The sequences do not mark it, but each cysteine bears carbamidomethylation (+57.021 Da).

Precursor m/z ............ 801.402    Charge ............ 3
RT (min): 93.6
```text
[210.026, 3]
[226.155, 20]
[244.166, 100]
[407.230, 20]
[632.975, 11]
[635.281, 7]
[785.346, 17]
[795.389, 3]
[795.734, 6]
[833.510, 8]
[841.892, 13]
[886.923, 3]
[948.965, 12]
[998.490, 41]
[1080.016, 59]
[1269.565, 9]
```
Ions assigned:
244.166 y2
407.230 y3
833.510 y7
1269.565 b11
635.281 b11++
785.346 b13++
841.892 b14++
948.965 b16++
998.490 b17++
1080.016 b18++
226.155 y2-H2O
795.389 precursor-H2O+++
795.734 precursor-NH3+++
What it could be:
  VHCREEASGKDYHLTLVYPK: 90%
Modified residues: only the fixed ones
Chemical formula: C106H164N30O32S
Calculated monoisotopic mass: 2401.1849 Da
Bond coverage: 6 of 19
Stretches of unproven order: V1-D11, Y12-H13, T15-L16, P19-K20

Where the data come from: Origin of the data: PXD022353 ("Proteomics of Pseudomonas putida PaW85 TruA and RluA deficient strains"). Organism of origin: Pseudomonas putida KT2440. Recorded for this sample: strain: PaW85 (KT2440 isogenic); material: whole cells; genotype: truA deletion; medium: M9 glucose + casamino acids; time: mid-log phase. Cleavage enzyme: trypsin. Instrument of acquisition: LTQ Orbitrap XL.